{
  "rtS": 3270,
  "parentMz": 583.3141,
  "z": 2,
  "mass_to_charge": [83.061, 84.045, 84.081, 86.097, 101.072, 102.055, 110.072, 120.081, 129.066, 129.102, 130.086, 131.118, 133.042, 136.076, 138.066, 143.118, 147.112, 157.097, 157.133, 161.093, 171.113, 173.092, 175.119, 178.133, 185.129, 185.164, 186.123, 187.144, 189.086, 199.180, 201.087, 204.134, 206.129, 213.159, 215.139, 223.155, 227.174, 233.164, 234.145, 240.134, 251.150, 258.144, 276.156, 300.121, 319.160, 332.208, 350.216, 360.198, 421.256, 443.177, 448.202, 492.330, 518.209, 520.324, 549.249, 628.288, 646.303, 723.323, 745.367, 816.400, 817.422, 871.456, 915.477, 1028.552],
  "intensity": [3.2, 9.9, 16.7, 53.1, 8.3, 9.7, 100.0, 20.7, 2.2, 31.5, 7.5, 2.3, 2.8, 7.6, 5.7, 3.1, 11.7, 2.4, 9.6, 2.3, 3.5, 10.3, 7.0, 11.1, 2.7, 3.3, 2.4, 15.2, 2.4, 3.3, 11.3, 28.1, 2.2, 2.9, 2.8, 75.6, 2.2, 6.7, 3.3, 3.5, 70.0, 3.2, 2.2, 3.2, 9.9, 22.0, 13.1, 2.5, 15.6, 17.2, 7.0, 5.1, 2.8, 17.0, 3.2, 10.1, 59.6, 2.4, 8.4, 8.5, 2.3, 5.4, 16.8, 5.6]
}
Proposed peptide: HLVAVPTEDGK
Probability: 99%
Other candidates: none
Calculated mass: 1164.6139 Da
Intensity explained: 79%
Backbone bonds with an ion: 10 of 10
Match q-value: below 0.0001
Measured neutral mass: 1164.614 Da
Residues whose order the peaks leave open: none
Peak labels: [(147.112, "y1"), (204.134, "y2"), (319.160, "y3"), (448.202, "y4"), (549.249, "y5"), (646.303, "y6"), (745.367, "y7"), (816.400, "y8"), (915.477, "y9"), (1028.552, "y10"), (251.150, "b2"), (350.216, "b3"), (421.256, "b4"), (520.324, "b5"), (129.102, "y1-H2O"), (130.086, "y1-NH3"), (186.123, "y2-H2O"), (628.288, "y6-H2O"), (332.208, "b3-H2O"), (223.155, "a2"), (492.330, "a5"), (143.118, "internal-VA-CO"), (171.113, "internal-VA"), (185.164, "internal-LV-CO"), (213.159, "internal-LV"), (443.177, "internal-PTED"), (84.045, "E-H2O immonium"), (84.081, "K-NH3 immonium"), (86.097, "L/I immonium"), (102.055, "E immonium"), (110.072, "H immonium")]

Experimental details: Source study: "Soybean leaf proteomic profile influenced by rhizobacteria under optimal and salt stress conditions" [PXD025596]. Taxon: Glycine max. Recorded for this sample: material: leaf; setting: growth chamber, vermiculite; time: 28 days after planting. The enzyme used for digestion was trypsin. Data were collected on Q Exactive HF.